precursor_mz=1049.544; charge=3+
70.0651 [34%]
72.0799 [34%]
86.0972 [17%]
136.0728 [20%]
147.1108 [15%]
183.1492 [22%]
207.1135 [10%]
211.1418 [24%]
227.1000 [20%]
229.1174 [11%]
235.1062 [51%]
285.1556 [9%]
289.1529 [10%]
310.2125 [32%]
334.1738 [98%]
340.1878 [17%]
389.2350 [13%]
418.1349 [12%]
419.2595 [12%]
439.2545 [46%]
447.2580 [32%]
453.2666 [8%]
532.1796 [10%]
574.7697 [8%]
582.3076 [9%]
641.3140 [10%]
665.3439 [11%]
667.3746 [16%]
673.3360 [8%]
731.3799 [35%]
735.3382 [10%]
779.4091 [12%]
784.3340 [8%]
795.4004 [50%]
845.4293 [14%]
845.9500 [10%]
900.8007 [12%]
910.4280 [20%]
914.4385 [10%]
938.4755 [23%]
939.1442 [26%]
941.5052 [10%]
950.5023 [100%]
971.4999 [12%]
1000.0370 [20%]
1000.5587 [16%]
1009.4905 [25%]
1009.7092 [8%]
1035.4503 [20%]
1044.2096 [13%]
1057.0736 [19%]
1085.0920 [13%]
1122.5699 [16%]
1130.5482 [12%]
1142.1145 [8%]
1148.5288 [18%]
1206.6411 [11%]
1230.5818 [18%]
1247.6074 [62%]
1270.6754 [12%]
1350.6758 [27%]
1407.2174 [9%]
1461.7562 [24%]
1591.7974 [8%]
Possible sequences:
#1 YAVIC[+57.0215]QENGLVPIVEPEILVDGPHDIEK - 0.99
Mods: carbamidomethylation on C5 | Chemical formula: C141H224N34O45S | Neutral mass: 3145.610 Da
Ion assignments: 147.11 is y1 | 389.24 is y3 | 641.31 is y5 | 795.40 is y7 | 910.43 is y8 | 1009.49 is y9 | 1122.57 is y10 | 1461.76 is y13 | 731.38 is y13(2+) | 845.43 is y15(2+) | 950.50 is y17(2+) | 1000.04 is y18(2+) | 1085.09 is y20(2+) | 1142.11 is y21(2+) | 1206.64 is y22(2+) | 1270.68 is y23(2+) | 1350.68 is y24(2+) | 1407.22 is y25(2+) | 938.48 is y25(3+) | 971.50 is y26(3+) | 235.11 is b2 | 334.17 is b3 | 447.26 is b4 | 735.34 is b6 | 1035.45 is b9 | 1148.53 is b10 | 1247.61 is b11 | 941.51 is y17-18(2+) | 1230.58 is b11-17 | 207.11 is a2 | 183.15 is int. PI-28 | 211.14 is int. PI | 227.10 is int. EP | 229.12 is int. VE | 285.16 is int. NGL | 310.21 is int. LVP | 340.19 is int. PEI | 418.13 is int. C[+57.0215]QE | 439.25 is int. PIVE | 453.27 is int. PEIL | 532.18 is int. C[+57.0215]QEN | 665.34 is int. PIVEPE | 70.07 is imm P | 72.08 is imm V | 86.10 is imm L/I | 136.07 is imm Y

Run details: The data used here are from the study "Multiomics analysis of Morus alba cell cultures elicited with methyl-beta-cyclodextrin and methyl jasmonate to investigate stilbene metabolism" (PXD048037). Organism: Morus alba. Sample details: material: suspension culture cells; extract: total protein, phenol extraction, tryptic digest. The enzyme used for digestion was trypsin. Spectra were recorded on 6550 iFunnel Q-TOF LC/MS using CID fragmentation.